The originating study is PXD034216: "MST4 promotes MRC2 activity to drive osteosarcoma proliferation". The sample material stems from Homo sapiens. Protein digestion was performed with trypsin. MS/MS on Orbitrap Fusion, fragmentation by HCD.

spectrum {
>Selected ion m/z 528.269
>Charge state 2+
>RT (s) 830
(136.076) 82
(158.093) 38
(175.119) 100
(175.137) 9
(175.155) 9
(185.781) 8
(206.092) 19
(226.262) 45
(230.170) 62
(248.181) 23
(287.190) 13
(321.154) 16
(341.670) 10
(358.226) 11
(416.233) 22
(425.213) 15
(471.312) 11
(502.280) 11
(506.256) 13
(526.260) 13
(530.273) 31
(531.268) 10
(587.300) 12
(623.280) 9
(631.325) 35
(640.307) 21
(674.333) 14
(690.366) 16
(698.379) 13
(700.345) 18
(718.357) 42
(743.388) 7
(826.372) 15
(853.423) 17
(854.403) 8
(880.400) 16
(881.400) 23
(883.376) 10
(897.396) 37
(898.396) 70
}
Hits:
1. [TMT6plex]-GENTSYR (very high, 99%)
Modifications: a TMT 6/10/11-plex tag on the N-terminus | Formula: C41[13C]4H71N12[15N]O16 | Explained intensity: 55% | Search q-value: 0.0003 | From protein: Holliday junction recognition protein (HJURP, Q8NCD3) | Taxon: Homo sapiens | Observed mass: 1054.523 Da
Ion assignments: {"136.076": "immonium Y", "158.093": "y1-NH3+", "175.119": "y1+", "230.170": "whole tag", "287.190": "b1+", "321.154": "y2-NH3+", "416.233": "b2+", "425.213": "y3+", "502.280": "a3+", "526.260": "y4+", "530.273": "b3+", "623.280": "y5-NH3+", "631.325": "b4+", "640.307": "y5+", "700.345": "b5-H2O+", "718.357": "b5+"}